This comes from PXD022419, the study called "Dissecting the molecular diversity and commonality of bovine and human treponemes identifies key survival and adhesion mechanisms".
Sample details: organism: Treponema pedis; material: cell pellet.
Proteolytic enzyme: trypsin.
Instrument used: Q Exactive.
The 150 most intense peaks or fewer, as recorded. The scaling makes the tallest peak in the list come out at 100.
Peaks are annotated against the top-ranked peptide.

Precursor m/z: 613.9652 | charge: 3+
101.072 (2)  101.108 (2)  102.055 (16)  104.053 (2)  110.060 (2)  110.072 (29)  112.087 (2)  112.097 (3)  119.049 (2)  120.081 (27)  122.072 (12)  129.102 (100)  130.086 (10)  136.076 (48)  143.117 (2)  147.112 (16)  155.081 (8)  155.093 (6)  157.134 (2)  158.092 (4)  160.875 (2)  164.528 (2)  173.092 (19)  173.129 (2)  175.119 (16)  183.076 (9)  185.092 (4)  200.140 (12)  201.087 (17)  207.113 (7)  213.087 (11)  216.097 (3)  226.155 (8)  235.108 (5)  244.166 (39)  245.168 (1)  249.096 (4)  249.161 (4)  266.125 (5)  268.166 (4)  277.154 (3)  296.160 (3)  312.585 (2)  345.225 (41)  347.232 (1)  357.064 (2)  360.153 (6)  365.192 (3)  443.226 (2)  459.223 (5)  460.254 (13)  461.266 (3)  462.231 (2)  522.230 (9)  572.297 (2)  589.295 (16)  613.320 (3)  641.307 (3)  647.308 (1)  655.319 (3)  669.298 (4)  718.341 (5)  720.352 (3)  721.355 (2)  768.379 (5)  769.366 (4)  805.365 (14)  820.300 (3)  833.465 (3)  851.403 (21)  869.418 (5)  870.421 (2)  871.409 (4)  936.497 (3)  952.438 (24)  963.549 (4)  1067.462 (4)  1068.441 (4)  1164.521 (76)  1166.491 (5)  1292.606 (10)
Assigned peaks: 175.119 -> y1, 345.225 -> y3, 460.254 -> y4, 589.295 -> y5, 718.341 -> y6, 805.365 -> y7, 952.438 -> y8, 1067.462 -> y9, 1164.521 -> y10, 1292.606 -> y11, 201.087 -> b2, 158.092 -> y1-NH3, 443.226 -> y4-NH3, 183.076 -> b2-H2O, 296.160 -> b3-H2O, 459.223 -> b4-H2O, 102.055 -> a1, 173.092 -> a2, 185.092 -> internal-PD-CO, 200.140 -> internal-AK, 207.113 -> internal-YA-CO, 213.087 -> internal-PD, 226.155 -> internal-KP, 235.108 -> internal-YA, 249.161 -> internal-IY-CO, 277.154 -> internal-IY, 360.153 -> internal-PDF, 101.108 -> immonium K, 112.087 -> immonium R-NH3, 120.081 -> immonium F, 136.076 -> immonium Y
Possible sequences:
1. EAIYAKPDFSEEDGIR, 99%
Modifications: none
Monoisotopic mass: 1838.8687 Da
Mass error: +2.8 ppm
Matched intensity: 55%
Bonds covered: 11 of 15
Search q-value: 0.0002
From protein: Probable ATP-binding protein YbiT (TPE_1944, S6A0Y1)
Precursor neutral mass: 1838.874 Da
Residues the ladder does not order: E1-A2, I3-A5, G14-I15